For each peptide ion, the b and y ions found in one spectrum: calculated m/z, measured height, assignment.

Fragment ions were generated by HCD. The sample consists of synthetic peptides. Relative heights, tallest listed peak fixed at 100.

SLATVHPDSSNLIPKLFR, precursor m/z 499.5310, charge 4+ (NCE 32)
mz[1109.522]=2 "b(11)+";
mz[995.479]=2 "b(10)+";
mz[886.587]=1 "y(7)+";
mz[773.503]=7 "y(6)+";
mz[762.420]=3 "y(13)++";
mz[693.891]=23 "y(12)++";
mz[660.419]=100 "y(5)+";
mz[645.364]=1 "y(11)++";
mz[599.000]=14 "y(16)+++";
mz[587.851]=3 "y(10)++";
mz[575.321]=2 "y(15)+++";
mz[563.366]=5 "y(4)+";
mz[508.616]=7 "y(13)+++";
mz[462.930]=2 "y(12)+++";
mz[435.271]=6 "y(3)+";
mz[387.255]=2 "y(6)++";
mz[330.713]=22 "y(5)++";
mz[322.187]=2 "y(2)+";
mz[272.160]=1 "b(3)+";
mz[201.123]=23 "b(2)+";
mz[175.119]=4 "y(1)+"

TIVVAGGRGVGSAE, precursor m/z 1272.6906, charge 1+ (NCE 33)
mz[1125.637]=44 "b(13)+";
mz[959.490]=21 "y(11)+";
mz[860.422]=32 "y(10)+";
mz[811.478]=15 "b(9)+";
mz[789.385]=26 "y(9)+";
mz[754.457]=100 "b(8)+";
mz[732.363]=19 "y(8)+";
mz[519.241]=21 "y(6)+";
mz[484.313]=34 "b(5)+";
mz[413.276]=35 "b(4)+";
mz[363.151]=12 "y(4)+";
mz[314.207]=100 "b(3)+";
mz[215.139]=80 "b(2)+"

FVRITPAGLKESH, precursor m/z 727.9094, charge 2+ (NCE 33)
mz[1299.742]=15 "b(12)+";
mz[1212.710]=29 "b(11)+";
mz[1083.667]=29 "b(10)+";
mz[1052.573]=2 "y(10)+";
mz[955.572]=29 "b(9)+";
mz[939.489]=3 "y(9)+";
mz[842.488]=15 "b(8)+";
mz[838.442]=11 "y(8)+";
mz[785.467]=7 "b(7)+";
mz[670.352]=5 "y(6)+";
mz[654.375]=2 "y(12)++";
mz[650.375]=22 "b(12)++";
mz[617.377]=13 "b(5)+";
mz[613.330]=3 "y(5)+";
mz[606.859]=23 "b(11)++";
mz[604.841]=2 "y(11)++";
mz[516.329]=3 "b(4)+";
mz[500.246]=14 "y(4)+";
mz[421.748]=2 "b(8)++";
mz[403.245]=10 "b(3)+";
mz[372.151]=21 "y(3)+";
mz[247.144]=3 "b(2)+";
mz[243.109]=60 "y(2)+";
mz[156.077]=100 "y(1)+"

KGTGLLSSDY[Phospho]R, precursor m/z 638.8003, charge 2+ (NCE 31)
mz[1148.498]=34 "y(10)+";
mz[1091.477]=16 "y(9)+";
mz[990.429]=19 "y(8)+";
mz[933.408]=10 "y(7)+";
mz[859.452]=48 "b(9)+";
mz[820.324]=41 "y(6)+";
mz[707.240]=50 "y(5)+";
mz[657.393]=4 "b(7)+";
mz[620.208]=14 "y(4)+";
mz[570.361]=15 "b(6)+";
mz[546.242]=2 "y(9)++";
mz[533.176]=3 "y(3)+";
mz[457.277]=14 "b(5)+";
mz[418.149]=100 "y(2)+";
mz[344.193]=4 "b(4)+";
mz[287.171]=6 "b(3)+";
mz[186.124]=13 "b(2)+";
mz[175.119]=7 "y(1)+"

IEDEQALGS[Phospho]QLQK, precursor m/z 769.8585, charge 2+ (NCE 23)
mz[1392.604]=16 "b(12)+";
mz[1296.583]=30 "y(11)+";
mz[1181.556]=14 "y(10)+";
mz[1052.514]=16 "y(9)+";
mz[924.455]=71 "y(8)+";
mz[853.418]=71 "y(7)+";
mz[799.383]=76 "b(7)+";
mz[740.334]=100 "y(6)+";
mz[713.317]=10 "y(12)++";
mz[686.299]=58 "b(6)+";
mz[683.312]=20 "y(5)+";
mz[648.795]=12 "y(11)++";
mz[615.262]=39 "b(5)+";
mz[487.203]=25 "b(4)+";
mz[358.161]=25 "b(3)+";
mz[275.171]=26 "y(2)+";
mz[243.134]=47 "b(2)+";
mz[147.113]=47 "y(1)+"

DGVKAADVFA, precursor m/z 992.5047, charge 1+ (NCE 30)
mz[903.457]=38 "b(9)+";
mz[877.478]=12 "y(9)+";
mz[756.389]=86 "b(8)+";
mz[721.388]=27 "y(7)+";
mz[657.320]=100 "b(7)+";
mz[542.293]=85 "b(6)+";
mz[471.256]=89 "b(5)+";
mz[400.219]=23 "b(4)+";
mz[272.124]=16 "b(3)+"

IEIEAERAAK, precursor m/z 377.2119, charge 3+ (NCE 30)
mz[887.495]=2 "y(8)+";
mz[774.410]=100 "y(7)+";
mz[645.368]=81 "y(6)+";
mz[574.331]=16 "y(5)+";
mz[508.772]=9 "y(9)++";
mz[445.288]=10 "y(4)+";
mz[444.251]=21 "y(8)++";
mz[387.709]=16 "y(7)++";
mz[323.188]=11 "y(6)++";
mz[289.187]=4 "y(3)+";
mz[243.134]=42 "b(2)+";
mz[218.150]=5 "y(2)+";
mz[147.113]=15 "y(1)+"

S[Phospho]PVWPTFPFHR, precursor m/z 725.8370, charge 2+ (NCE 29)
mz[1186.616]=3 "y(9)+";
mz[1087.547]=52 "y(8)+";
mz[901.468]=100 "y(7)+";
mz[804.415]=4 "y(6)+";
mz[703.367]=4 "y(5)+";
mz[642.338]=3 "y(10)++";
mz[556.299]=11 "y(4)+";
mz[550.206]=6 "b(4)+";
mz[544.277]=22 "y(8)++";
mz[451.238]=9 "y(7)++";
mz[364.127]=37 "b(3)+";
mz[265.058]=3 "b(2)+";
mz[175.119]=4 "y(1)+"